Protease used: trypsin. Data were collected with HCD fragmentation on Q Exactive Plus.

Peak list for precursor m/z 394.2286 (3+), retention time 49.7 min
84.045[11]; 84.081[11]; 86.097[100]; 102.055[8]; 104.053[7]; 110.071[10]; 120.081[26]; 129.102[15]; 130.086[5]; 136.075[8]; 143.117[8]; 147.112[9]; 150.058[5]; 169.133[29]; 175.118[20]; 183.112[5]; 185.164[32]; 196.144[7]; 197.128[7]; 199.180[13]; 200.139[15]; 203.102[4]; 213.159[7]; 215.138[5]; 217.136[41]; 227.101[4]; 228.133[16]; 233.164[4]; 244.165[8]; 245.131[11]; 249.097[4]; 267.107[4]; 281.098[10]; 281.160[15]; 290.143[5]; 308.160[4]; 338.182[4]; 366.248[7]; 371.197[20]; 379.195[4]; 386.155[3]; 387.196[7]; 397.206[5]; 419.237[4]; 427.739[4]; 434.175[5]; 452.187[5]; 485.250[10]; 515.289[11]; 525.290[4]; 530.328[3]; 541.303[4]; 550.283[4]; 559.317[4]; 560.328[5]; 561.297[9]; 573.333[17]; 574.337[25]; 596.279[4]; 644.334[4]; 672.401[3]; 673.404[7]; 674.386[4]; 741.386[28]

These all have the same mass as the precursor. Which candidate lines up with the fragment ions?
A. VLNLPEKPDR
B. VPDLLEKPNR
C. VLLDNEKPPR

A
Matched b and y ions per candidate: 10 for A, 3 for B and 3 for C.

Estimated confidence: 99%
Labelled peaks: immonium E-H2O 84.045; immonium K-NH3 84.081; immonium L/I 86.097; immonium E 102.055; y(1) 175.118; a(2) 185.164; b(2) 213.159; y(2) 290.143; y(6)++ 371.197; y(3) 387.196; y(7)++ 427.739; y(4) 515.289; y(9)++ 541.303; y(5) 644.334; y(6) 741.386